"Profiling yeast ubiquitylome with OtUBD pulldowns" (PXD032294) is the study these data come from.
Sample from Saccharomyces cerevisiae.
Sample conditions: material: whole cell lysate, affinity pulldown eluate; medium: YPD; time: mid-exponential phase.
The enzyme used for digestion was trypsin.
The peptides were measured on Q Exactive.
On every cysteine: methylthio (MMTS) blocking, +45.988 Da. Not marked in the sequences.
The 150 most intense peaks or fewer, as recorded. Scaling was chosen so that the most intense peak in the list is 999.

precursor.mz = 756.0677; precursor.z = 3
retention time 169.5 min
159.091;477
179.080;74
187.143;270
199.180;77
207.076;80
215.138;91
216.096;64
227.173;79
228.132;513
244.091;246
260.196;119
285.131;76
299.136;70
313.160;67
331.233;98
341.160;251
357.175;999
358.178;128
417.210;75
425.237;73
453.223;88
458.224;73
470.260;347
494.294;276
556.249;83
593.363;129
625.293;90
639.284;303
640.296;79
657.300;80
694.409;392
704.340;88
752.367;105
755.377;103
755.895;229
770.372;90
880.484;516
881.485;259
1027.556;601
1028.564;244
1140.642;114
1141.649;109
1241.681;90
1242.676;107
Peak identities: y2 = 260.196, y3 = 331.233, y4 = 494.294, y5 = 593.363, y6 = 694.409, y7 = 880.484, y8 = 1027.556, y9 = 1140.642, y10 = 1241.681, b2 = 228.132, b3 = 357.175, b4 = 470.260, internal TL-CO = 187.143, internal TL = 215.138, internal SQ = 216.096, internal NE = 244.091, internal PGW = 341.160, internal PGWSQ = 556.249, internal PGWSQT = 657.300, Imm-W = 159.091, b3 iso1 = 358.178, y7 iso1 = 881.485, y8 iso1 = 1028.564, y9 iso1 = 1141.649, y10 iso1 = 1242.676
Top hit: INELPGWSQTLFWTVYALK (prob. 0.99)
Chemical formula: C110H160N24O28
Explained intensity: 77%
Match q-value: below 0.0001
Organism: Saccharomyces cerevisiae
Neutral mass: 2265.181 Da
Order not shown by the fragments: I1-N2, P5-Q9, L18-K19